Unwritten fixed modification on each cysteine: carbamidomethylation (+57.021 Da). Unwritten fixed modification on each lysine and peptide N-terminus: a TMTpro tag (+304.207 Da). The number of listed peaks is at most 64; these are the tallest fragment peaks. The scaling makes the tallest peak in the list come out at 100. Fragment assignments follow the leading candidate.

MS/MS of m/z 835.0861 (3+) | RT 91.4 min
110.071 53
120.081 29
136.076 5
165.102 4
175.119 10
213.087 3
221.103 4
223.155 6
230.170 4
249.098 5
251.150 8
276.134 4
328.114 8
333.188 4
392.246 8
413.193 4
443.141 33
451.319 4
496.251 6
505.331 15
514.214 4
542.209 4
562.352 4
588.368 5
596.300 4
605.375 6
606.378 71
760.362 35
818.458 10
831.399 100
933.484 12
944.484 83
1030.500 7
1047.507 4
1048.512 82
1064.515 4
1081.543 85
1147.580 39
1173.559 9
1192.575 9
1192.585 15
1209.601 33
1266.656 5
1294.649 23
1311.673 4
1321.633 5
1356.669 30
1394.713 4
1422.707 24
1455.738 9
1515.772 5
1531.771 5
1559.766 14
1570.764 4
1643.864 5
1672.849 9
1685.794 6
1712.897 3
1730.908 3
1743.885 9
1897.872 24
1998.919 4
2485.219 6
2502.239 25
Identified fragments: y1 +R (175.119) | y3 +AS (333.188) | y4 +Y (496.251) | y6 +YT (760.362) | y7 +A (831.399) | y8 +L (944.484) | y9 +H (1081.543) | y10 +Q (1209.601) | y11 +F (1356.669) | y12 +V (1455.738) | y13 +D (1570.764) | y14 +D (1685.794) | y16 +PD (1897.872) | y17 +T (1998.919) | b1 +S (392.246) | b2 +L (505.331) | b3 +T (606.378) | b5 +PD (818.458) | b6 +D (933.484) | b7 +D (1048.512) | b8 +V (1147.580) | b9 +F (1294.649) | b10 +Q (1422.707) | b11 +H (1559.766) | b12 +L (1672.849) | b13 +A (1743.885) | y9-NH3 (1064.515) | y10-NH3 (1192.575) | y10-H2O++ (596.300) | y18-H2O++ (1047.507) | b3-H2O (588.368) | b7-H2O (1030.500) | a9 (1266.656) | a10 (1394.713) | a11 (1531.771) | internal PD (213.087) | internal HL-CO (223.155) | internal HL (251.150) | internal FQ (276.134) | internal PDD (328.114) | internal FQH (413.193) | internal PDDD (443.141) | internal PDDDV (542.209) | immonium H (110.071) | immonium F (120.081) | immonium Y (136.076)
Peptide call: SLTPDDDVFQHLAYTYASR - confident
Mods: only the fixed ones
Calculated mass: 2502.2352 Da
Matched intensity: 89%
Bond coverage: 15 of 18
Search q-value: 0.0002
Protein match: Carboxypeptidase M (Cpm, A6IGT0)
Residues: 214-232
Organism: Rattus norvegicus

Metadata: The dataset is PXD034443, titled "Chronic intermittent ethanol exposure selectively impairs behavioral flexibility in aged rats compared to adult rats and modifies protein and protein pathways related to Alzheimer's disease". The analysed material came from Rattus norvegicus. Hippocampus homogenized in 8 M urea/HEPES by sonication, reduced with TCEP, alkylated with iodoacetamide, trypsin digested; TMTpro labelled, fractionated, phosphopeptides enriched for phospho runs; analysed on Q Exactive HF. Conditions of this sample: material: hippocampus; time: young adult (8 weeks old at start); tmt mix: ethanol gavage and water gavage rats; fraction: 1. Peptides were produced with trypsin as the protease. Instrument used: Q Exactive HF.